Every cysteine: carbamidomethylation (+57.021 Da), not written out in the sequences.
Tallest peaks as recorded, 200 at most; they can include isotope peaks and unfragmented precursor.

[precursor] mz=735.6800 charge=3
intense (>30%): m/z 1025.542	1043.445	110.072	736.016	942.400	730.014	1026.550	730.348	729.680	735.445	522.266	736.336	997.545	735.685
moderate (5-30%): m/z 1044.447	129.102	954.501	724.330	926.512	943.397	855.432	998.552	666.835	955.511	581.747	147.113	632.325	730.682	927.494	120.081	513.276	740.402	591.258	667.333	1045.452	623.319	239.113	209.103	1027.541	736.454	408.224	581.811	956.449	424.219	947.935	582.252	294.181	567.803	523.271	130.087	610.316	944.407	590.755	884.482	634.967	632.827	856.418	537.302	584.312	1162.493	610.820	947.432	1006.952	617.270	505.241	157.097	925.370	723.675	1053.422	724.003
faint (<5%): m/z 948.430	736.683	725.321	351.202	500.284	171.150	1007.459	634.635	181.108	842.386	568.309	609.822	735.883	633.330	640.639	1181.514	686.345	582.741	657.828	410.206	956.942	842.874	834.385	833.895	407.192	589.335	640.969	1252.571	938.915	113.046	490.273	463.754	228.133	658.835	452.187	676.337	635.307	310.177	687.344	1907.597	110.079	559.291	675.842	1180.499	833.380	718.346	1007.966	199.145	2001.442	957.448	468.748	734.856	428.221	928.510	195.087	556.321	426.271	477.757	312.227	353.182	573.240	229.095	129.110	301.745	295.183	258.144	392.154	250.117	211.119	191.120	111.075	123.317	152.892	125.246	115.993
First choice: GAAR[Deamidated]RAPSSVAHTSMSDNGGFK
Confidence in the match: leaning
Runners-up: GAARR[Deamidated]APSSVAHTSMSDNGGFK - doubtful
Localization is not certain.
Protein match: U5 small nuclear ribonucleoprotein TSSC4 (TSSC4, Q9Y5U2)
Protein's organism: Homo sapiens
Fragment matches, assuming the first: 110.072 is imm H; 111.075 is imm H isotope; 120.081 is imm F; 129.102 is y(1)-H2O; 130.087 is y(1)-NH3; 147.113 is y(1); 181.108 is int. AH-CO; 209.103 is int. AH; 211.119 is int. HT-CO; 239.113 is int. HT; 258.144 is int. SVA; 294.181 is y(2); 295.183 is y(2) isotope; 351.202 is y(3); 408.224 is y(4); 428.221 is b(9)++; 468.748 is b(10)-H2O++; 477.757 is b(10)++; 505.241 is y(5)-NH3; 513.276 is b(11)++; 522.266 is y(5); 523.271 is y(5) isotope; 581.747 is y(11)-H2O++; 581.811 is b(12)++; 582.252 is y(11)-H2O++ isotope; 590.755 is y(11)++; 591.258 is y(11)++ isotope; 617.270 is y(12)-H2O++; 623.319 is b(13)-H2O++; 632.325 is b(13)++; 632.827 is b(13)++ isotope; 633.330 is b(13)++ 2nd isotope; 666.835 is b(14)-H2O++; 667.333 is b(14)-H2O++ isotope; 675.842 is b(14)++; 724.330 is y(7); 729.680 is precursor-H2O+++; 730.014 is precursor-H2O+++ isotope; 730.348 is precursor-H2O+++ 2nd isotope; 730.682 is precursor-H2O+++ 3rd isotope; 735.685 is precursor+++; 736.016 is precursor+++ isotope; 833.380 is b(17)-H2O++; 833.895 is b(17)-NH3++; 842.386 is b(17)++; 855.432 is b(9); 925.370 is y(9)-NH3; 926.512 is a(10); 942.400 is y(9); 943.397 is y(9) isotope; 944.407 is y(9) 2nd isotope; 947.432 is b(20)-H2O++; 947.935 is b(20)-NH3++; 948.430 is b(20)-NH3++ isotope; 954.501 is b(10); 955.511 is b(10) isotope; 956.449 is b(20)++; 997.545 is a(11); 998.552 is a(11) isotope; 1025.542 is b(11); 1026.550 is b(11) isotope; 1043.445 is y(10); 1044.447 is y(10) isotope; 1045.452 is y(10) 2nd isotope; 1162.493 is y(11)-H2O; 1180.499 is y(11)

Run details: Sampled organism(s): Homo sapiens. Precursors were fragmented using HCD.